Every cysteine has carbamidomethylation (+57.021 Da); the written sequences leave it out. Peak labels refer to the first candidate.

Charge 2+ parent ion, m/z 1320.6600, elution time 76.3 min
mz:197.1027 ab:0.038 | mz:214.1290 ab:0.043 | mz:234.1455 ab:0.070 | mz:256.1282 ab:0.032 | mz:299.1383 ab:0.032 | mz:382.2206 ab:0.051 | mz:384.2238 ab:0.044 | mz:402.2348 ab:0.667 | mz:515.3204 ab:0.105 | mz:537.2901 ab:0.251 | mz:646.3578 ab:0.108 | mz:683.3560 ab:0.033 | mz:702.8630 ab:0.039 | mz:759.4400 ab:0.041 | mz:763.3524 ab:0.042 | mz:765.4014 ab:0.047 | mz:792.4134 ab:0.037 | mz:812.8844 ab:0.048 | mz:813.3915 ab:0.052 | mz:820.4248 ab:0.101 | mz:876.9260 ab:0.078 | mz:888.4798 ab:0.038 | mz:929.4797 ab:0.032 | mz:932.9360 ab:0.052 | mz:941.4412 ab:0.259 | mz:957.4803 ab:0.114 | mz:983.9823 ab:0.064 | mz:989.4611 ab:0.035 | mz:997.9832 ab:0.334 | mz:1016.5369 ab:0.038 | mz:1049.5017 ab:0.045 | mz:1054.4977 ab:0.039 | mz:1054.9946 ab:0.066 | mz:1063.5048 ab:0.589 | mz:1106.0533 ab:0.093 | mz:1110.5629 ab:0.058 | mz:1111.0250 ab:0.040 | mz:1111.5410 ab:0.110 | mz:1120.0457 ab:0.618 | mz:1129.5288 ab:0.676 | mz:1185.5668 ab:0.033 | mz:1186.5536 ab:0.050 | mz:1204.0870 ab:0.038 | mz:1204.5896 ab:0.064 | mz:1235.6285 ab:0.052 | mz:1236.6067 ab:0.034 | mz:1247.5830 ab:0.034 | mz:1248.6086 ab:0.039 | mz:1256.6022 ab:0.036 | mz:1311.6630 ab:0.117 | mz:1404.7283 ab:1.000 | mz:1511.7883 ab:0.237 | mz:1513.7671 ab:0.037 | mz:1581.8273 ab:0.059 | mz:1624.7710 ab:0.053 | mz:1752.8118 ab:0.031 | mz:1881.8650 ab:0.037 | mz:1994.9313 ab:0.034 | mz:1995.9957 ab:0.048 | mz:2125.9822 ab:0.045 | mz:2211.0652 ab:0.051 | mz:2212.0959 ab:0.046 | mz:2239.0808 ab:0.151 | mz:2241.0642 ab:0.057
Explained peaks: 234.1455 [y2 +SK]; 402.2348 [y4 +PA]; 515.3204 [y5 +I]; 646.3578 [y6 +M]; 759.4400 [y7 +I]; 888.4798 [y8 +E]; 1016.5369 [y9 +Q]; 1511.7883 [y15]; 214.1290 [b2 +GR]; 382.2206 [b4 +PA]; 683.3560 [b7 +PGF]; 820.4248 [b8 +H]; 957.4803 [b9 +H]; 1129.5288 [b11 +GD]; 1186.5536 [b12 +G]; 763.3524 [b16++]; 1624.7710 [b17 +V]; 812.8844 [b17++]; 1752.8118 [b18 +Q]; 876.9260 [b18++]; 1881.8650 [b19 +E]; 941.4412 [b19++]; 1994.9313 [b20 +I]; 997.9832 [b20++]; 2125.9822 [b21 +M]; 1063.5048 [b21++]; 2239.0808 [b22 +I]; 1120.0457 [b22++]; 1204.0870 [b24++ +PA]; 1247.5830 [b25++ +S]; 384.2238 [y4-H2O]; 2241.0642 [y22-H2O]; 197.1027 [b2-NH3]; 932.9360 [b19-NH3++]; 989.4611 [b20-NH3++]; 1054.4977 [b21-H2O++]; 1054.9946 [b21-NH3++]; 1111.0250 [b22-H2O++]; 1111.5410 [b22-NH3++]; 929.4797 [a9]; 1311.6630 [prec-H2O++]; 256.1282 [int(PAS)]; 813.3915 [b17++ isotope]; 1204.5896 [b24++ isotope]
Top hit: GRPAPGFHHGDGPGNAVQEIMIPASK
P(correct): 0.99
Runners-up: none close
Cleavages seen: 16 of 25
Species: Homo sapiens
Neutral mass: 2639.305 Da

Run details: The sample analysed here came from Homo sapiens. Recorded for this sample: run type: fraction series; strain: HEK293; material: cells; dose: 250 µg peptide; fraction: 06. Proteins were proteolysed with trypsin. These are HCD spectra.